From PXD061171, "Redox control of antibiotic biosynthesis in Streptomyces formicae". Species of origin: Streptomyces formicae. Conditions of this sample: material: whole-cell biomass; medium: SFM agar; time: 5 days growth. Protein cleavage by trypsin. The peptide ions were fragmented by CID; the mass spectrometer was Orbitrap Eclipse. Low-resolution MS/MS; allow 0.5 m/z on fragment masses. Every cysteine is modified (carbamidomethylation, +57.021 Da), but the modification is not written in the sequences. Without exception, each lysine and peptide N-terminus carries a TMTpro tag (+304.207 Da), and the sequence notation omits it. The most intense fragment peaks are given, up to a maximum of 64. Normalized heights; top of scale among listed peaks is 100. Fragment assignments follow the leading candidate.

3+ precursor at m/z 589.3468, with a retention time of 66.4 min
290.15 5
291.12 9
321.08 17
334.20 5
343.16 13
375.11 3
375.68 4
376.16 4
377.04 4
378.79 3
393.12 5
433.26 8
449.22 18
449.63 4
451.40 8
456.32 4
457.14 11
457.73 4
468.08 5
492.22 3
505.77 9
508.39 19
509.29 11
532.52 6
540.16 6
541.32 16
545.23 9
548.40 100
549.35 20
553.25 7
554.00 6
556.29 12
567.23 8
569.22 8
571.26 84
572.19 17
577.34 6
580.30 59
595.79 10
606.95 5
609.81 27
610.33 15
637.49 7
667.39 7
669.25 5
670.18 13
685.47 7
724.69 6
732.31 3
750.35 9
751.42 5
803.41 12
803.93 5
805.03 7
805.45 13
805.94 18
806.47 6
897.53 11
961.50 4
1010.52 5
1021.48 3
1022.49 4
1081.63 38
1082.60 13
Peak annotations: y1 at 451.40; y2 at 548.40; y3 at 685.47; y3^2 at 343.16; y4^2 at 378.79; b1 at 433.26; b4 at 750.35; b5 at 897.53; b5^2 at 449.22; b6 at 1010.52; b6^2 at 505.77; b7 at 1081.63; b7^2 at 541.32; b8^2 at 609.81; y2 iso1 at 549.35; b4 iso1 at 751.42; b7 iso1 at 1082.60
ID: QPGYFLAHPK
Match confidence: confident
Chemical formula: C72[13C]14H130N16[15N]4O19; Calculated monoisotopic mass: 1765.0172 Da; Precursor error: +0.8 ppm; Share of listed intensity explained: 39%; Cleavages seen: 7 of 9